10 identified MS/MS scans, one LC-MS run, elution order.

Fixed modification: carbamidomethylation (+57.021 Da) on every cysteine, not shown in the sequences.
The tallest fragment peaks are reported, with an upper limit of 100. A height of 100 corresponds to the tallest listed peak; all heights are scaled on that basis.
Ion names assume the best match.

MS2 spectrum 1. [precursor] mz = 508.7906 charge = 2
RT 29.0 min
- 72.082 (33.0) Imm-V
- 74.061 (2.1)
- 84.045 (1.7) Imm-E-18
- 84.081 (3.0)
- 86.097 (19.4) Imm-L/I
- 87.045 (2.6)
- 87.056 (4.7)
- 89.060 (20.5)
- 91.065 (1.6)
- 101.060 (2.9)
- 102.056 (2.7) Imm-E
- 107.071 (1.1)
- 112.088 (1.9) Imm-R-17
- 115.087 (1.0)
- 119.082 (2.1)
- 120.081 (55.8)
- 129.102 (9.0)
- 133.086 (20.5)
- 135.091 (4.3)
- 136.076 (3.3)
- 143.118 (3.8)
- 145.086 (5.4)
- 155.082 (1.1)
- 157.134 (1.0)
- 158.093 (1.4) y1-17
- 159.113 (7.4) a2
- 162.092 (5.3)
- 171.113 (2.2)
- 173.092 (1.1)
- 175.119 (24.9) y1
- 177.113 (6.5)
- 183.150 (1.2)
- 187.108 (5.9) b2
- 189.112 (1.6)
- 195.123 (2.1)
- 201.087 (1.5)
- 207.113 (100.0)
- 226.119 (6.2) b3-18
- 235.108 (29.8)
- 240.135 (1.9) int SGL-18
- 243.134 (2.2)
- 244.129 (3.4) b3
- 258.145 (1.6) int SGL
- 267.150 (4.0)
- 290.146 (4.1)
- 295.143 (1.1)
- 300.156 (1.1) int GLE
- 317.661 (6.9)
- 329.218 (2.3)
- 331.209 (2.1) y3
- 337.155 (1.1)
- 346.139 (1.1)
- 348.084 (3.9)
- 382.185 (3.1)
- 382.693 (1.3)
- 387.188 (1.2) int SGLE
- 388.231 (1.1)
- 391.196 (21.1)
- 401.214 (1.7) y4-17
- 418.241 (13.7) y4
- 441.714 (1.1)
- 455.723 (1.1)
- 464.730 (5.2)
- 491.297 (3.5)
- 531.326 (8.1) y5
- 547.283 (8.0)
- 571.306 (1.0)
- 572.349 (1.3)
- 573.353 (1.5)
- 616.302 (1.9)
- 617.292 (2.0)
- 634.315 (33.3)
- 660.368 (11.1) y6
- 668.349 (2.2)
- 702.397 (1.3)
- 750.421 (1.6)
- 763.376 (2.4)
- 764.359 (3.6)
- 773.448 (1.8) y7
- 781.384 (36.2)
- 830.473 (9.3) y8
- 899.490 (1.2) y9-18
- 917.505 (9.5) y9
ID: VSGLELSGVR, 0.99
Chemical formula: C43H77N13O15 | Explained intensity: 27% | Backbone bonds with an ion: 8 of 9 | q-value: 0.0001

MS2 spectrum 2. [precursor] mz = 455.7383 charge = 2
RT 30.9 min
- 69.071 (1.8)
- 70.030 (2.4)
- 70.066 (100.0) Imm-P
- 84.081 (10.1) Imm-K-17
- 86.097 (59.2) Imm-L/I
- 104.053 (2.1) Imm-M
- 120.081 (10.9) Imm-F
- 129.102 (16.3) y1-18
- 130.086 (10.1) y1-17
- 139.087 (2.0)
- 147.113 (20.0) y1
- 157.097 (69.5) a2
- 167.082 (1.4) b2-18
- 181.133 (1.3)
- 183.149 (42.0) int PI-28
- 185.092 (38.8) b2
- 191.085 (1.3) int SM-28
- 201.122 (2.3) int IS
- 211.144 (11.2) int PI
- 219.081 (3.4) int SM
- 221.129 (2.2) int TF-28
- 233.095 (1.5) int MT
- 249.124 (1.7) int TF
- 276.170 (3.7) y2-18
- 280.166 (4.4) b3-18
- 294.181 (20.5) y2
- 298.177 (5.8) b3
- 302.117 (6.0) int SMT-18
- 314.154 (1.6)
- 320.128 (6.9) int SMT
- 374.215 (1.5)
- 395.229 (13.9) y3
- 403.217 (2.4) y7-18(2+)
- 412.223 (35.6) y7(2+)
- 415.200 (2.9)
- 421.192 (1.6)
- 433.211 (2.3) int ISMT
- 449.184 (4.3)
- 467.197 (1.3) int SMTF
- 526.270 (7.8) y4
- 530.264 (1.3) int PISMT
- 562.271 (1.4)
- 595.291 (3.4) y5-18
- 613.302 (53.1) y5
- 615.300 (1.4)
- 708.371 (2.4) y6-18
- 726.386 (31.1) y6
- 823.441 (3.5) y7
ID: SPISMTFK, 0.99
Chemical formula: C41H67N9O12S | Explained intensity: 96% | Backbone bonds with an ion: 7 of 7 | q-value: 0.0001

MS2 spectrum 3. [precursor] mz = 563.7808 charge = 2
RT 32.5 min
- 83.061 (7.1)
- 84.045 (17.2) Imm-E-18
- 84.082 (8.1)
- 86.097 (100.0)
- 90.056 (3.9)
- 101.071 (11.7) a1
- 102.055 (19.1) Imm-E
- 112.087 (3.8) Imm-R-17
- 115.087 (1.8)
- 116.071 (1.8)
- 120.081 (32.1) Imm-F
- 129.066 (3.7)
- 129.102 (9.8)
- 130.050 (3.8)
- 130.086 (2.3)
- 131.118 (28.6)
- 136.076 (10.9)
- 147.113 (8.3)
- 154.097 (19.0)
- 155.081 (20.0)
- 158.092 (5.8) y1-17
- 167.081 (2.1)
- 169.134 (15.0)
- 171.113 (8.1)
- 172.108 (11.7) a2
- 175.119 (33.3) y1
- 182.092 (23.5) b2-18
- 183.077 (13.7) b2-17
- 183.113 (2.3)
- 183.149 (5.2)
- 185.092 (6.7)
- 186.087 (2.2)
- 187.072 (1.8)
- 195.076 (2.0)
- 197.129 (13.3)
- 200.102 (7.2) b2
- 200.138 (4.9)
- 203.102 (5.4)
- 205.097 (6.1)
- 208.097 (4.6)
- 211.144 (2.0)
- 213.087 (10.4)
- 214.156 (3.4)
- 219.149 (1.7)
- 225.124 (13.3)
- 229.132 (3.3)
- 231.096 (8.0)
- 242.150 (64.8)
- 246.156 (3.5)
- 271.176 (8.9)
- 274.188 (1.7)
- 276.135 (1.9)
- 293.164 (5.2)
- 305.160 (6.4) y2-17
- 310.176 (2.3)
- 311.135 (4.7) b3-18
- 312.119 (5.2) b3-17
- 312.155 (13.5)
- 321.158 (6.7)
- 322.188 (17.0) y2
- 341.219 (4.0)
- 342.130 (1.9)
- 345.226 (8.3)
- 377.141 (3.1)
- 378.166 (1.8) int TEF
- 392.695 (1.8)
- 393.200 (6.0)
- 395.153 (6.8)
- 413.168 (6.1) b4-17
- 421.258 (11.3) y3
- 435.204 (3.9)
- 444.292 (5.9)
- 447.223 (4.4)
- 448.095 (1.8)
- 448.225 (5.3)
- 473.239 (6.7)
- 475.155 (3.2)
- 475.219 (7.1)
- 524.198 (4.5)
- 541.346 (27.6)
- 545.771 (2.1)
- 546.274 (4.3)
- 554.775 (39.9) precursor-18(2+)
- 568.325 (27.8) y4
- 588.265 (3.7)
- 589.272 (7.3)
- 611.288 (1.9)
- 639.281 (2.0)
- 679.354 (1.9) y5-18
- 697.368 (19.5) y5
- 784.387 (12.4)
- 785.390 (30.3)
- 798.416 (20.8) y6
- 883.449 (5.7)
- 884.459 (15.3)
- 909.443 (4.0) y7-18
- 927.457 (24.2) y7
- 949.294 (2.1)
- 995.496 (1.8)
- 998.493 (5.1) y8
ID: QAETEFVFR, 0.99
Chemical formula: C51H75N13O16 | Explained intensity: 37% | Backbone bonds with an ion: 8 of 8 | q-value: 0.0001
Further peaks fit a co-eluting peptide: LQVPVDYYK, charge 2, m/z 562.80; its peaks: y1 147.113, b2 242.150, y2 310.176, b3 341.219, y3 473.239, y4 588.265, y6 784.387

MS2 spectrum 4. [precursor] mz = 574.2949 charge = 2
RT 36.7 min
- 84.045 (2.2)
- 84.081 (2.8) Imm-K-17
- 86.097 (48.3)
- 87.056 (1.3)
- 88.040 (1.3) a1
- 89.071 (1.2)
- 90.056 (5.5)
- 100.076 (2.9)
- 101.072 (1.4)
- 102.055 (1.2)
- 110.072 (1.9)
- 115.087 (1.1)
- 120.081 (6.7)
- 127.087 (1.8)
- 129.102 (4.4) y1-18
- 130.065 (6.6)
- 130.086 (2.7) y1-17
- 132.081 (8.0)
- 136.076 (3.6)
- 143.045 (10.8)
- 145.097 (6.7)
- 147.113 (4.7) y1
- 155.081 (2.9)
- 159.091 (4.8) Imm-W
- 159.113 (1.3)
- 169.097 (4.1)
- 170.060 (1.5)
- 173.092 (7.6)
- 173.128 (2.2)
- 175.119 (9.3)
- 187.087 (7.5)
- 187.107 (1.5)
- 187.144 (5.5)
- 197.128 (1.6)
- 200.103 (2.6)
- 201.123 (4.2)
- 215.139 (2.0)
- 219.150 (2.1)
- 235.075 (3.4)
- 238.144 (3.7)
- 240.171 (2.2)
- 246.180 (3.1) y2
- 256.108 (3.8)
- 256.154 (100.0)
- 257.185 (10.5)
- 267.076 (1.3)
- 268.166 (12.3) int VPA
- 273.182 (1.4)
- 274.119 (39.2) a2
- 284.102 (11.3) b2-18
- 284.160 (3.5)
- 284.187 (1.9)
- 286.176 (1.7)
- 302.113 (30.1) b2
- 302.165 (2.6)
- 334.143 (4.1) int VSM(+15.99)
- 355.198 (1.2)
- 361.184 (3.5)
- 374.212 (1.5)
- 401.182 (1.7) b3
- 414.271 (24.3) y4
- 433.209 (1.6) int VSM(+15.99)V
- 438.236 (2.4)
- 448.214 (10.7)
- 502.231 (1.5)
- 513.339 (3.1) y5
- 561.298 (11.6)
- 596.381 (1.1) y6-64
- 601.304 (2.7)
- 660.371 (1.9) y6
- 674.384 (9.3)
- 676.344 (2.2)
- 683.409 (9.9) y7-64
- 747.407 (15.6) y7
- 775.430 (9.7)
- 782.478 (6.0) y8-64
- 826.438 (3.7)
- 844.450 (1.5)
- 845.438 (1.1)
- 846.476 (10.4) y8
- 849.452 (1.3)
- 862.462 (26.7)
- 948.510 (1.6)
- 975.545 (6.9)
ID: DWVSM(+15.99)VPAVK, 0.99
Chemical formula: C52H82N12O15S | Explained intensity: 33% | Backbone bonds with an ion: 7 of 9 | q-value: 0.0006
Further peaks fit a co-eluting peptide: ATISTLLSGER, charge 2, m/z 574.32; its peaks: b2 173.092, y1 175.119, b3 286.176, y3 361.184, y4 448.214, y5 561.298, y6 674.384, y7 775.430, y8 862.462, y9 975.545

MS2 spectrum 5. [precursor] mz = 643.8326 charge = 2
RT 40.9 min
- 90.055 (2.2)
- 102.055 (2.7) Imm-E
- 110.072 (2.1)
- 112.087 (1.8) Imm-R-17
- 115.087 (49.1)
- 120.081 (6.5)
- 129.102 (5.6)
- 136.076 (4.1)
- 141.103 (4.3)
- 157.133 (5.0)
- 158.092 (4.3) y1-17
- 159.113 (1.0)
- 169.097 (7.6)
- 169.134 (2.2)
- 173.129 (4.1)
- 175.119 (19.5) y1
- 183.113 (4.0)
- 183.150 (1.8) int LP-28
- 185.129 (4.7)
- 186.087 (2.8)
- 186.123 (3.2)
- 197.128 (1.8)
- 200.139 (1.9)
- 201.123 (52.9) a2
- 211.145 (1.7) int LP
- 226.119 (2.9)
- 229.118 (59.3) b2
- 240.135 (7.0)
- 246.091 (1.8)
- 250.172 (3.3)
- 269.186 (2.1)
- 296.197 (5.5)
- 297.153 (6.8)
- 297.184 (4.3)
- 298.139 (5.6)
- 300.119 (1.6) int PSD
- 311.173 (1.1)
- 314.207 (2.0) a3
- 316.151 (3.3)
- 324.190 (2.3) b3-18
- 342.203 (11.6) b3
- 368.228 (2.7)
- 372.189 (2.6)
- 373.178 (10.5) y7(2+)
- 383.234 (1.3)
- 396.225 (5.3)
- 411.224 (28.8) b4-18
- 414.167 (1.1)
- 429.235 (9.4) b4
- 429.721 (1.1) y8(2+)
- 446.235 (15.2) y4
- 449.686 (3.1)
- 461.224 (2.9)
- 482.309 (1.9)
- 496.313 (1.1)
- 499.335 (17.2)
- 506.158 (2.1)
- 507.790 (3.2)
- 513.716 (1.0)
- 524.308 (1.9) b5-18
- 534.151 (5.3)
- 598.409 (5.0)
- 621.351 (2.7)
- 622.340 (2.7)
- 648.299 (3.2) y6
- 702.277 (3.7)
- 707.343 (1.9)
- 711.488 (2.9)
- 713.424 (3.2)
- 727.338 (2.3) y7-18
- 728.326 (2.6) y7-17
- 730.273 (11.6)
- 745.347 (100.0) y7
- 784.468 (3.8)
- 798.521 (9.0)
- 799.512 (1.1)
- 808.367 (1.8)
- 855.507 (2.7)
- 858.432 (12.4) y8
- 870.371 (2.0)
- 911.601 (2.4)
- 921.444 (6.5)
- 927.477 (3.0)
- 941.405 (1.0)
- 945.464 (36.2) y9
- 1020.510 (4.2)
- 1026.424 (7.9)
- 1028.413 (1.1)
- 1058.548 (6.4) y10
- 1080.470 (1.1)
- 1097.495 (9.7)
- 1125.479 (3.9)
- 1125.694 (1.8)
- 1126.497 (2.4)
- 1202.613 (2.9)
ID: DLLSLPSDAAER, 0.99
Chemical formula: C54H91N15O21 | Explained intensity: 56% | Backbone bonds with an ion: 7 of 11 | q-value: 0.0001

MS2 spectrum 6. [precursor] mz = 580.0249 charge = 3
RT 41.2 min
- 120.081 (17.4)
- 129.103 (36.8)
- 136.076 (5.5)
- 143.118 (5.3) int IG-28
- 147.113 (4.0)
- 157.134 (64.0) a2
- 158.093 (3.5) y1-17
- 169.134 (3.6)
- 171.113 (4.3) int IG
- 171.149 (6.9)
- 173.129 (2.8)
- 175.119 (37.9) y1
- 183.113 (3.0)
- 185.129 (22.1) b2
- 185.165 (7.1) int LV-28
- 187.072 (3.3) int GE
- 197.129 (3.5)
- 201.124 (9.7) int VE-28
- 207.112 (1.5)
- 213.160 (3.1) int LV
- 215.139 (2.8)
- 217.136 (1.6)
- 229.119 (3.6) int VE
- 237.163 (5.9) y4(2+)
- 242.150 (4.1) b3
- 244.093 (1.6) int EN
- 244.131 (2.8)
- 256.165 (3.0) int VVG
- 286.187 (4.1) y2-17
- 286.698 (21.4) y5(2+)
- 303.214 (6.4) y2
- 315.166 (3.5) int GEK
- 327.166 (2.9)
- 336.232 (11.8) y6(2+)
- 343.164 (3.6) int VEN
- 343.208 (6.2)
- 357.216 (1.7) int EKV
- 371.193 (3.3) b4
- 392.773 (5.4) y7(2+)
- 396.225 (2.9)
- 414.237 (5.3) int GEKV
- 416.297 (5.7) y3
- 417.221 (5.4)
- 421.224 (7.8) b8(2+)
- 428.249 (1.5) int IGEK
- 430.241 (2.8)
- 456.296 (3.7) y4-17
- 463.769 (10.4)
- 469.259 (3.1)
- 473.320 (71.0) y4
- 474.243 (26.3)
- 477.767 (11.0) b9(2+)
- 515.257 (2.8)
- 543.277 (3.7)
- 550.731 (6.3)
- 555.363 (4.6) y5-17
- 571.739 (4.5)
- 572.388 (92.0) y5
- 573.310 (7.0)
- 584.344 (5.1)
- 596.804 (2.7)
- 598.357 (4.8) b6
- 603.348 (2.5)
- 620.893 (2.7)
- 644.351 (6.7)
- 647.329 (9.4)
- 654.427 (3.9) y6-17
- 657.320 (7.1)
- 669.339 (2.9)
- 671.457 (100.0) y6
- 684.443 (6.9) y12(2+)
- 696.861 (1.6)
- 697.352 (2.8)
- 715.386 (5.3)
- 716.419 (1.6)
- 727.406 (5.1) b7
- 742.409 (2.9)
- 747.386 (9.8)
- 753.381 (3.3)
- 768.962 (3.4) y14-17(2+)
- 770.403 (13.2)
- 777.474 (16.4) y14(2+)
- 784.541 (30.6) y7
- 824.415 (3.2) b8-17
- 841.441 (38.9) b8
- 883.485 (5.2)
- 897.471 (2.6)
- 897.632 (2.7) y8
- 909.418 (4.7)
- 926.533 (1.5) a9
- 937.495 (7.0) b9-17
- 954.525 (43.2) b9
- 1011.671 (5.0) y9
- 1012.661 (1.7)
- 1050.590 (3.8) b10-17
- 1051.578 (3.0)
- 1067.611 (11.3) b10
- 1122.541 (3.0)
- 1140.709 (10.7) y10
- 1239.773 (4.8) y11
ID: AIGEKVENLLVVGIKR, 0.99
Chemical formula: C78H140N22O22 | Explained intensity: 73% | Backbone bonds with an ion: 14 of 15 | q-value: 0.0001

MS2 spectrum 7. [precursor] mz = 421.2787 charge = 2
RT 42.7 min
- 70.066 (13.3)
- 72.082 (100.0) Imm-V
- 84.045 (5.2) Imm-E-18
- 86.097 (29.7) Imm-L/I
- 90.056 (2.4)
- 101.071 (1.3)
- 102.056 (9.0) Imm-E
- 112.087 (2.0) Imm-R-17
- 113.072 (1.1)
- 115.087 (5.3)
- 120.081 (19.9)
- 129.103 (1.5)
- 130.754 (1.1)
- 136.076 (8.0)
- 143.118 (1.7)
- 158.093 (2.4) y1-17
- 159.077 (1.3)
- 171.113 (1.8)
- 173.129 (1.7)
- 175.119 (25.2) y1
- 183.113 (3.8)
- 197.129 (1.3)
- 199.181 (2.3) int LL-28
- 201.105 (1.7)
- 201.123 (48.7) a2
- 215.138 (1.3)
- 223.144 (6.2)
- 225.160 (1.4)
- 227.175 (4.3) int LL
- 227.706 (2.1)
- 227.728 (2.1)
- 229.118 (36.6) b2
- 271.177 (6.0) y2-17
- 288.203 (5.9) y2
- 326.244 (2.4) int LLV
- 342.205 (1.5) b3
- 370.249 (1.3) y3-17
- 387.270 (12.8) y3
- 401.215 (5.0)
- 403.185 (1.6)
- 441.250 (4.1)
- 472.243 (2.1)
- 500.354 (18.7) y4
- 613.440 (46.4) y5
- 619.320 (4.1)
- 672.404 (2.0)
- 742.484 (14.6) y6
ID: VELLVLR, 0.99
Chemical formula: C39H72N10O10 | Explained intensity: 79% | Backbone bonds with an ion: 6 of 6 | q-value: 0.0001

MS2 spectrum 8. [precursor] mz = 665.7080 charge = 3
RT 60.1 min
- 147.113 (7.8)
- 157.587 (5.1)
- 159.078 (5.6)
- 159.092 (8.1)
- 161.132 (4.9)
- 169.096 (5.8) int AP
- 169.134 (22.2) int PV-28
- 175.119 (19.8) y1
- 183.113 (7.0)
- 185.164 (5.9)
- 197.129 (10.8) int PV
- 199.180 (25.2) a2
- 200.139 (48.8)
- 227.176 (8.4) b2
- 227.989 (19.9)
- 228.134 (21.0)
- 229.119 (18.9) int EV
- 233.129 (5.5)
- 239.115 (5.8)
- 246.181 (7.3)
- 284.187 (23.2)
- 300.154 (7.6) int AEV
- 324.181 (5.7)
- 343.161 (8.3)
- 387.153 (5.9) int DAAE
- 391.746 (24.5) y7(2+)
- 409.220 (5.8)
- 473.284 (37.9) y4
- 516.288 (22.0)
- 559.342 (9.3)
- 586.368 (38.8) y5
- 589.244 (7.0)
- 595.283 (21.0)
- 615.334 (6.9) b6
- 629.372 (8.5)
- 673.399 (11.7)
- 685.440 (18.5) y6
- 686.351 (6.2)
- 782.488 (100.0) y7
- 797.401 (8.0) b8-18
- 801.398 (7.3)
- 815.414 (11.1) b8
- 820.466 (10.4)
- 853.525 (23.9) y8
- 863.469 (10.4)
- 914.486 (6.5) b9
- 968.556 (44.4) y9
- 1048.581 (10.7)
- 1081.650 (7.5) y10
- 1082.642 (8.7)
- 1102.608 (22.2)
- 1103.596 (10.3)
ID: LLTTDAAEVIDAPVLGLQR, 0.99
Chemical formula: C88H151N23O29 | Explained intensity: 56% | Backbone bonds with an ion: 11 of 18 | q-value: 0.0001

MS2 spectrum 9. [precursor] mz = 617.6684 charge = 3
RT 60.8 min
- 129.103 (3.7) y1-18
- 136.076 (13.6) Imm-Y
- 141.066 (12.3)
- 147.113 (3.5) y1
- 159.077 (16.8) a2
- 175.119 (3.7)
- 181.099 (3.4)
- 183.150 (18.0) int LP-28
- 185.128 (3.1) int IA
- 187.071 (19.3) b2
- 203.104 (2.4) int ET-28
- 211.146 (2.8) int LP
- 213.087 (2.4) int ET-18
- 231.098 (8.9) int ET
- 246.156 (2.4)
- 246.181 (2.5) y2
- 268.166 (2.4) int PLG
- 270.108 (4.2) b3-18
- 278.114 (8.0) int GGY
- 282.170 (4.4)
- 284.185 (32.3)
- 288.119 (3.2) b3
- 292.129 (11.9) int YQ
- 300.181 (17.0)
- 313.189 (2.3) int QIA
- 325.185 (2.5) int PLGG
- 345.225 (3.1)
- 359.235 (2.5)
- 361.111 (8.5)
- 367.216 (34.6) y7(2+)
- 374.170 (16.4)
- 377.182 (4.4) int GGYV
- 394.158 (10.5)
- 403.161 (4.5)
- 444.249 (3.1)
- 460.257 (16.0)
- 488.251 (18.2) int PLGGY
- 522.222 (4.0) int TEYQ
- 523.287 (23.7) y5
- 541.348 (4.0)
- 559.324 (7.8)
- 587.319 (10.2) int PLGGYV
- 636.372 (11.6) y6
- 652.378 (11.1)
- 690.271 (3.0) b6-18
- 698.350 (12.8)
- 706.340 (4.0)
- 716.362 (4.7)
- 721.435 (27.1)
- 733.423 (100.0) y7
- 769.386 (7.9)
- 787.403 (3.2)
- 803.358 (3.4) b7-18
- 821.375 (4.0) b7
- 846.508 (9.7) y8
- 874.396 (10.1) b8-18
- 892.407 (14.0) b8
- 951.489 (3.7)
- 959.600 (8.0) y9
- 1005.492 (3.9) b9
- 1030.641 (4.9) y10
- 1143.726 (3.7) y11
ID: GETEYQIALLPLGGYVK, 0.99
Chemical formula: C86H135N19O26 | Explained intensity: 64% | Backbone bonds with an ion: 11 of 16 | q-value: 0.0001

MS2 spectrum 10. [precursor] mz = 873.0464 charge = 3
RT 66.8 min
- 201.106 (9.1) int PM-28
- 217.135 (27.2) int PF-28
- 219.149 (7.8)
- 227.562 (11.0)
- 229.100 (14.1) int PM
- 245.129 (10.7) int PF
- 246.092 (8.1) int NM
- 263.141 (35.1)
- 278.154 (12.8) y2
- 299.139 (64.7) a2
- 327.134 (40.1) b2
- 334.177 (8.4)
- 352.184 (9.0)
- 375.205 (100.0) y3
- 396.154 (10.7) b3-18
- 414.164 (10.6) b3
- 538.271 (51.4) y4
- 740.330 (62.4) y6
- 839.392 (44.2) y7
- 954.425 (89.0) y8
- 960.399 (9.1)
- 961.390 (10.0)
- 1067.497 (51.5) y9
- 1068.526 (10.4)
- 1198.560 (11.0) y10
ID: YYSWSGTDPFTNMLDVSDYPMK, 0.90
Chemical formula: C119H165N25O38S2 | Explained intensity: 86% | Backbone bonds with an ion: 10 of 21 | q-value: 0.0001

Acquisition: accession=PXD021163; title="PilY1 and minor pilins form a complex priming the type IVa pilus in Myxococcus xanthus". Sample: Myxococcus xanthus DK 1622. Sample details: strain: DK1622 derivative. Enzyme used for proteolysis: trypsin. Tandem mass spectra were obtained on Q Exactive.